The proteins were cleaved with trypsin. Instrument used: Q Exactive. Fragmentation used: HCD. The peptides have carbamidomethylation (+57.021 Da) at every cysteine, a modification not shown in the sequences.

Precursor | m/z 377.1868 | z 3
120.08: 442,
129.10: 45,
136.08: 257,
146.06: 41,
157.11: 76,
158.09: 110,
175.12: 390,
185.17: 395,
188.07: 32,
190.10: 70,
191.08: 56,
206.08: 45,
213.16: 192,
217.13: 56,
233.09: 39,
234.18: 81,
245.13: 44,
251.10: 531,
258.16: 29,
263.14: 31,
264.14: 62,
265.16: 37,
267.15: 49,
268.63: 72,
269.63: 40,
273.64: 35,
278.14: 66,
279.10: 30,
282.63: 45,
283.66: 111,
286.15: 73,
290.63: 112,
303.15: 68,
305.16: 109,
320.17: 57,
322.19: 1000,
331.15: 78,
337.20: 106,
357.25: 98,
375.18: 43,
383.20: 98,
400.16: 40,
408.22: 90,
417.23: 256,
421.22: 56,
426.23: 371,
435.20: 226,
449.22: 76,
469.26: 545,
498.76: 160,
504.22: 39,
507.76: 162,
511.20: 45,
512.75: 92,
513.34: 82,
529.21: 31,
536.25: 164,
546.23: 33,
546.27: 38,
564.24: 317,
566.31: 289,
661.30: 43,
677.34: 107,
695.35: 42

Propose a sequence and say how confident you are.
  DYREPFFR (prob. 0.99)

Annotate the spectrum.
y1 +R: 175.12
y2 +F: 322.19
y3 +F: 469.26
y4 +P: 566.31
y4 2+: 283.66
y5 +E: 695.35
y6 2+ +R: 426.23
y7 2+ +Y: 507.76
b2 +DY: 279.10
b3 +R: 435.20
b4 +E: 564.24
b4 2+: 282.63
b5 +P: 661.30
b5 2+: 331.15
y1-H2O: 157.11
y1-NH3: 158.09
y2-NH3: 305.16
y5-H2O: 677.34
y6-H2O 2+: 417.23
y7-H2O 2+: 498.76
b4-H2O: 546.23
a2: 251.10
a4: 536.25
internal PF-CO: 217.13
internal PF: 245.13
internal RE-CO: 258.16
internal RE: 286.15
internal YR: 320.17
internal REP: 383.20
internal YRE: 449.22
internal YREP: 546.27
imm(F): 120.08
imm(Y): 136.08

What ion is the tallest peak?
m/z: 322.19 | Ion: y2 | Description: the last 2 residues (FR), charge 1+

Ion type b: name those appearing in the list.
b2, b3, b4 and b5.